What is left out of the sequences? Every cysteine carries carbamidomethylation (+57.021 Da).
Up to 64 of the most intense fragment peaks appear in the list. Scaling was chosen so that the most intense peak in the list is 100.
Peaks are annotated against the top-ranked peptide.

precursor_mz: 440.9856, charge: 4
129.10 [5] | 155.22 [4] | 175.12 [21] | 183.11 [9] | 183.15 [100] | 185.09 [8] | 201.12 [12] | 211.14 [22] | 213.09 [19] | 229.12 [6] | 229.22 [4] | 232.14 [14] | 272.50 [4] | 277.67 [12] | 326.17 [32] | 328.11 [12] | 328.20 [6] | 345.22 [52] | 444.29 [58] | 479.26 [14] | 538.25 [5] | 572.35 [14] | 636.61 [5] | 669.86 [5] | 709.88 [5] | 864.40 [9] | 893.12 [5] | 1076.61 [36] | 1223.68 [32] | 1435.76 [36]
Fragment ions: 175.12 (y1 +R) | 232.14 (y2 +G) | 345.22 (y3 +I) | 444.29 (y4 +V) | 572.35 (y5 +Q) | 1076.61 (y9) | 1223.68 (y10 +F) | 669.86 (y11^2+ +D) | 1435.76 (y12 +P) | 479.26 (y12^3+) | 211.14 (b2 +PI) | 326.17 (b3 +D) | 538.25 (b5 +PD) | 328.20 (y3-17) | 709.88 (y12-17^2+) | 183.15 (a2) | 185.09 (internal DP-28) | 201.12 (internal ID-28) | 213.09 (internal DP) | 229.12 (internal ID) | 328.11 (internal DPD)
Assignment: PIDPDFPRNHQVIGR
ID confidence: 99%
Close rivals: -
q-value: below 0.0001
Protein: Putative 4Fe-4S ferredoxin iron-sulfur binding domain protein (NVIE_023810, A0A060HU55)
Protein positions: 2-16
Neutral mass: 1759.913 Da
Order not fixed by the main ion series: P1-I2, P7-H10

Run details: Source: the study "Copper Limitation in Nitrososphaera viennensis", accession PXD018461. Sample from Nitrososphaera viennensis EN76. Sample conditions: strain: EN76; material: cells; treatment: copper limitation (TETA chelator); time: 13 days; extract: TRIzol protein extract. Proteolysis was carried out with trypsin. What were the spectra measured on? Q Exactive Plus. Peaks come from MaxQuant's processed lists, in which most multiply charged fragments are given as 1+.